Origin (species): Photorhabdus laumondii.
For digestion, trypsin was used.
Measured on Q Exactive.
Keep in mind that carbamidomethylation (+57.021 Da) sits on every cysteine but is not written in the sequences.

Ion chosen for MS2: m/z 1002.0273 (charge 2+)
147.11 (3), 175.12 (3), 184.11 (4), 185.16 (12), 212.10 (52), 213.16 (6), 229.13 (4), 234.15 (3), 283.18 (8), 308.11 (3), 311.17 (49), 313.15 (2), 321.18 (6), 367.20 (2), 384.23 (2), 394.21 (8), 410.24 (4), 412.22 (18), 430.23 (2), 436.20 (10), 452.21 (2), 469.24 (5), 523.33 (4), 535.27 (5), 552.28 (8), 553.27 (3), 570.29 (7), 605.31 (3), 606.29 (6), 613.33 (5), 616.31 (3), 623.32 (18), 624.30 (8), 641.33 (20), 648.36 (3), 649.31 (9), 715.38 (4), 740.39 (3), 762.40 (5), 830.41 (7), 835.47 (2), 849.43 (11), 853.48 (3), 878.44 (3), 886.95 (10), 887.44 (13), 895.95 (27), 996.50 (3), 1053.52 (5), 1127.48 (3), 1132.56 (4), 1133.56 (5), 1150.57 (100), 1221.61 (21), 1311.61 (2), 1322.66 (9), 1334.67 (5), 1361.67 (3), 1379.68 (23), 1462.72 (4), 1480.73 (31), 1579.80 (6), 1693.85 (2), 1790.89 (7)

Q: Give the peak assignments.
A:
y(1) +K 147.11
y(2) +S 234.15
y(3) +S 321.18
y(4) +D 436.20
y(6) +NV 649.31
y(7) +L 762.40
y(8) +S 849.43
y(9) +F 996.50
y(10) +G 1053.52
y(11) +P 1150.57
y(12) +A 1221.61
y(13) +T 1322.66
y(14) +G 1379.68
y(15) +T 1480.73
y(16) +V 1579.80
y(17) +N 1693.85
y(18) +P 1790.89
y(18)^2 895.95
b(2) +VI 213.16
b(5) +PNV 523.33
b(9) 853.48
y(11)-H2O 1132.56
y(14)-H2O 1361.67
y(15)-H2O 1462.72
y(18)-H2O^2 886.95
y(18)-NH3^2 887.44
b(9)-H2O 835.47
a(2) 185.16
internal PN-CO 184.11
internal PN 212.10
internal PNV 311.17
internal PNVT 412.22
internal PNVTG 469.24
internal PNVTGT 570.29
internal PGFSLN 616.31
y(11)-H2O isotope 1133.56

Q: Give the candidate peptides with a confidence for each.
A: VIPNVTGTAPGFSLNVDSSK (confidence 99%)

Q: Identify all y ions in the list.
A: y1, y2, y3, y4, y6, y7, y8, y9, y10, y11, y12, y13, y14, y15, y16, y17 and y18.

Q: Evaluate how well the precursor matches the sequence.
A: The m/z should be 1002.0258 in theory, so the error is +1.5 ppm.

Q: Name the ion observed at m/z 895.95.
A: The ion observed at m/z 895.95 is y(18)^2. It represents the last 18 residues (PNVTGTAPGFSLNVDSSK), charge 2+.

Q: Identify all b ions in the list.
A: b2, b5 and b9.